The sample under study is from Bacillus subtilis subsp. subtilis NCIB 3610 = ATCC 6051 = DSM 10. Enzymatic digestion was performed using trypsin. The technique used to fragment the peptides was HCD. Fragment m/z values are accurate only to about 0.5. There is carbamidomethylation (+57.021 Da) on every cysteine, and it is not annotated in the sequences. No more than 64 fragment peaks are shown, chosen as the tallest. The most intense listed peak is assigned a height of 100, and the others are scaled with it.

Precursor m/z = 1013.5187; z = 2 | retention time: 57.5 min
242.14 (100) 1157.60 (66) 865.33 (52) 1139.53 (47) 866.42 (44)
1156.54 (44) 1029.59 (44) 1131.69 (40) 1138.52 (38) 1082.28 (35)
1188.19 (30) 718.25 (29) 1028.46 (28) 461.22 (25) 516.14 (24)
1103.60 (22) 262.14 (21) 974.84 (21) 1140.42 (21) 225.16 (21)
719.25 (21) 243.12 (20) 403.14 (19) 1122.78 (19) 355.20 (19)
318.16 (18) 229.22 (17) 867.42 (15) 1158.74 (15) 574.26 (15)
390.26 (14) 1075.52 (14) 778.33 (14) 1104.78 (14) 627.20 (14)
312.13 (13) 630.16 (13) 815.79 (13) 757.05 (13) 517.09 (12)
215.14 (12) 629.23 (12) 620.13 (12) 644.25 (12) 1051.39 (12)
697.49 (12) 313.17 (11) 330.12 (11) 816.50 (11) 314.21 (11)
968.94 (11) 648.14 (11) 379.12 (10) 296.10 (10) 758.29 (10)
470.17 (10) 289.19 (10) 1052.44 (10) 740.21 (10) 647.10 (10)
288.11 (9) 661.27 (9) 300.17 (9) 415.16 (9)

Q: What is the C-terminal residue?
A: R, arginine.

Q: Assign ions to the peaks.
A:
y2	289.19
y3	390.26
y4	461.22
y5	574.26
y6	661.27
y7	718.25
y8	865.33
y9	1028.46
y10	1156.54
b2	242.14
b3	355.20
b4	470.17
y10-NH3	1139.53
b2-NH3	225.16
y10-NH3 13C	1140.42

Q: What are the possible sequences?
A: LQIDTDAIQYFGSLATNR, confident